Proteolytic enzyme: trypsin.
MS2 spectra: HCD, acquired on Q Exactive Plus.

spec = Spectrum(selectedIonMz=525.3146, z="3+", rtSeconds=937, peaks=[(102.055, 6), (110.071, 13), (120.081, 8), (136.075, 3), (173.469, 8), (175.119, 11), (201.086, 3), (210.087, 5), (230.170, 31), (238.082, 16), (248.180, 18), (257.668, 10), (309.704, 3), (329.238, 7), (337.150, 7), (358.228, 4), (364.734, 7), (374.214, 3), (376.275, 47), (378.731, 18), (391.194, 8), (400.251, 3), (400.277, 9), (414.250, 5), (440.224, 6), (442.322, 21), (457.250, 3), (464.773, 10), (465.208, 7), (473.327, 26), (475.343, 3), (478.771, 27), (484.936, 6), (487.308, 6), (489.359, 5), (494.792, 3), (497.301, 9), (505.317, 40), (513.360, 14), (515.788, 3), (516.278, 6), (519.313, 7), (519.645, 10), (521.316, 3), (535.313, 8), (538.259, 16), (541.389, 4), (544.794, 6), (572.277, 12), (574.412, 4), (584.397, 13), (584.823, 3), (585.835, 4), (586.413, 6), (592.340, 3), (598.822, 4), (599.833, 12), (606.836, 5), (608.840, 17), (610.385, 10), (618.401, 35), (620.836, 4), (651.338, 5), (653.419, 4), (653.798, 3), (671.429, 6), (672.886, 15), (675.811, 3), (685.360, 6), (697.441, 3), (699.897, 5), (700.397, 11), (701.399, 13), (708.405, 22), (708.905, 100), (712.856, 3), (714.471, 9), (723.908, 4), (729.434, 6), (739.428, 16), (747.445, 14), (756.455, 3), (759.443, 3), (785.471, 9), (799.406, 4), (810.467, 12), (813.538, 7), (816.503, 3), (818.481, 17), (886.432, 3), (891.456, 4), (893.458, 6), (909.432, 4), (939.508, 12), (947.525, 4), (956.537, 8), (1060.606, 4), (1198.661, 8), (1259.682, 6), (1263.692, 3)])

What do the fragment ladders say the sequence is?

Precursor record: m/z 525.3146 | charge 3+ | neutral mass 1572.922 Da.

Beginning at water plus a proton (19.018), read the y ions from the C-terminus:
y1 376.275: +357.257 = K(+229.16)
y2 505.317: +129.042 = E
y3 618.401: +113.084 = L/I
y4 747.445: +129.044 = E
y5 818.481: +71.036 = A
y6 947.525: +129.044 = E
y7 1060.606: +113.081 = L/I
Whole peptide (MH+) minus the last y ion: 513.32 = a gap, perhaps Q + R, after taking off the terminal +229.16

Stepping through the b ions from the N-terminus, beginning from a proton (1.007):
b1 358.228: +357.221 = Q with the terminal +229.16
b(n) 756.455: +398.227 = an unresolved gap
b(n) 956.537: +200.082 = a gap, perhaps A + E
b(n) 1198.661: +242.124 = a gap, perhaps E + L/I
What is left from the last b ion to MH+ less water: 357.26 = K(+229.16)

From b 358.228, y 1060.606 and the neutral mass: 156.10 = R

The matched peptide is [TMT6plex]-QRIEAELEK[TMT6plex], calculated mass 1572.924 Da. The mass differences alone cannot distinguish L from I.

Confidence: high
Assigned peaks: 102.055 [imm(E)]; 230.170 [tag ion]; 257.668 [b2^2+]; 309.704 [y3^2+]; 358.228 [b1]; 376.275 [y1]; 378.731 [b4^2+]; 414.250 [b5^2+]; 478.771 [b6^2+]; 487.308 [y2-H2O]; 497.301 [b2-NH3]; 505.317 [y2]; 519.313 [precursor-H2O^3+]; 519.645 [precursor-H2O^3+ isotope]; 535.313 [b7^2+]; 599.833 [b8^2+]; 610.385 [b3-NH3]; 618.401 [y3]; 729.434 [y4-H2O]; 739.428 [b4-NH3]; 747.445 [y4]; 756.455 [b4]; 810.467 [b5-NH3]; 818.481 [y5]; 939.508 [b6-NH3]; 947.525 [y6]; 956.537 [b6]; 1060.606 [y7]; 1198.661 [b8]